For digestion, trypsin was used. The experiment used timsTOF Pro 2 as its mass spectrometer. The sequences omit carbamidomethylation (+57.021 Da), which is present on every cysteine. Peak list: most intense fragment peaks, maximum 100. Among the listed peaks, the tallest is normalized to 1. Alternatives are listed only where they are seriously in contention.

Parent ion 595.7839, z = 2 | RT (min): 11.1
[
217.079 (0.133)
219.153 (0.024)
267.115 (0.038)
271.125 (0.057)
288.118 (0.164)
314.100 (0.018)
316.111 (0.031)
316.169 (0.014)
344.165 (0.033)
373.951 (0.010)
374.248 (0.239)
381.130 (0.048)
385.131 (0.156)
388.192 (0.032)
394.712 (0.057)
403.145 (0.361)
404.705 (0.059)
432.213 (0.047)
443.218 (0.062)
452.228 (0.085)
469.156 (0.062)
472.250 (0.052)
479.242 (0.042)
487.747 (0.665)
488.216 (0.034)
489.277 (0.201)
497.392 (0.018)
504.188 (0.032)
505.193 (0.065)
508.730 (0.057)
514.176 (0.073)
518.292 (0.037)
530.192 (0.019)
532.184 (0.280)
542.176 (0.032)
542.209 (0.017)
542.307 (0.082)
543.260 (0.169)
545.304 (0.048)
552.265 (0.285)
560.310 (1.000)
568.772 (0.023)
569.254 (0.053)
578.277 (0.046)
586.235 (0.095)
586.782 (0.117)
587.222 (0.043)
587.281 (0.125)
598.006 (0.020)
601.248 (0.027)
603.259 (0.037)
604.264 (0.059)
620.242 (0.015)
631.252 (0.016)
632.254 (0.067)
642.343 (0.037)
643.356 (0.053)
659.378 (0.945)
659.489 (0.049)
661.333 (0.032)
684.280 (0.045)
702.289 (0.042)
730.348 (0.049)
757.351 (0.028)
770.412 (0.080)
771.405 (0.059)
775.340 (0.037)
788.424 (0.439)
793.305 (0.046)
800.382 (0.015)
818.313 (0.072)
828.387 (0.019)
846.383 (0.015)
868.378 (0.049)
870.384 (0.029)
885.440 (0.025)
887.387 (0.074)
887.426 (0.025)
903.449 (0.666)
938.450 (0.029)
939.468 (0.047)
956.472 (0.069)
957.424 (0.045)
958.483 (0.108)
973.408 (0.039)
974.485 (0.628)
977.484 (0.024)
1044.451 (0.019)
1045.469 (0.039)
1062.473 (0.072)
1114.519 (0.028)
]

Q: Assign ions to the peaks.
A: {"b2+": 217.079, "b3+": 288.118, "EAD internal": 316.111, "y3+": 374.248, "b4-H2O+": 385.131, "y7++": 394.712, "b4+": 403.145, "y8-H2O++": 443.218, "y8++": 452.228, "y4-NH3+": 472.250, "y9++": 487.747, "y4+": 489.277, "a5+": 504.188, "b5-H2O+": 514.176, "b5+": 532.184, "y5-H2O+": 542.307, "y10-H2O++": 543.260, "y10++": 552.265, "y5+": 560.310, "prec-H2O++": 586.782, "prec-H2O++ iso1": 587.281, "a6+": 603.259, "b6+": 631.252, "y6-NH3+": 642.343, "y6+": 659.378, "b7-H2O+": 684.280, "b7+": 702.289, "y7-H2O+": 770.412, "y7-NH3+": 771.405, "y7+": 788.424, "y8-H2O+": 885.440, "y8+": 903.449, "y9-H2O+": 956.472, "b9+": 973.408, "y9+": 974.485, "b10+": 1044.451}

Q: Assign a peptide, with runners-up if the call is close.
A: SEADEVADRAK (high, 99%)